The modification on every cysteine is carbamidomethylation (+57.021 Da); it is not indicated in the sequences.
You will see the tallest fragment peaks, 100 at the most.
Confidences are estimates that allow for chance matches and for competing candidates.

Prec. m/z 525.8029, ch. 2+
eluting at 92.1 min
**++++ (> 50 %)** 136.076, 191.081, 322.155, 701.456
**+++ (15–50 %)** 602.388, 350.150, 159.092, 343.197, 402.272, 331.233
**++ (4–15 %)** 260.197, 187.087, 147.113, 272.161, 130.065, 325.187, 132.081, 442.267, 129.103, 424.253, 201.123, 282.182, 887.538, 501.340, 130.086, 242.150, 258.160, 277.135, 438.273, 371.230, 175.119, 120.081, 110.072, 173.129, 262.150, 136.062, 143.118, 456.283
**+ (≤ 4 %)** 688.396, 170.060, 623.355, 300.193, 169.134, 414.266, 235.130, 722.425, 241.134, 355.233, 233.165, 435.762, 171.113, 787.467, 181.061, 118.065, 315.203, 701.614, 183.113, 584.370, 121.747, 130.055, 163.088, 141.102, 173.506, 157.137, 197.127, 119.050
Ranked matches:
1) YWVTVAALK (very strong)
Mods: none
Formula: C52H79N11O12
Monoisotopic mass: 1049.5910 Da
Precursor error: +0.3 ppm
Explained intensity: 64%
Backbone bonds with an ion: 8 of 8
Species: Cupriavidus metallidurans
Peaks accounted for: 136.076 [immonium Y], 322.155 [a2], 701.456 [y7], 602.388 [y6], 350.150 [b2], 159.092 [immonium W], 343.197 [internal-TVAA], 402.272 [y4], 331.233 [y3], 260.197 [y2], 147.113 [y1], 272.161 [internal-TVA], 129.103 [y1-H2O], 201.123 [internal-VT], 282.182 [internal-VTV-H2O], 887.538 [y8], 501.340 [y5], 130.086 [y1-NH3], 242.150 [internal-VAA], 371.230 [internal-VTVA], 173.129 [internal-VT-CO], 143.118 [internal-VA-CO], 300.193 [internal-VTV], 355.233 [internal-VAAL], 435.762 [y8-NH3++], 171.113 [internal-VA], 183.113 [internal-VT-H2O]

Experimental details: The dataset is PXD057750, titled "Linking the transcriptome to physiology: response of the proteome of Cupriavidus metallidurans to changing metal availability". Sample: Cupriavidus metallidurans CH34. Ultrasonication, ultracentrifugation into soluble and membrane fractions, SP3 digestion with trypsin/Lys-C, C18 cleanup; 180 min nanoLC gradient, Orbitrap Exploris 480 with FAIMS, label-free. The sample: medium: Tris-buffered mineral salt medium with sodium gluconate. Proteins were cut into peptides with trypsin. The mass spectrometer used was Orbitrap Exploris 480, with HCD as the fragmentation method.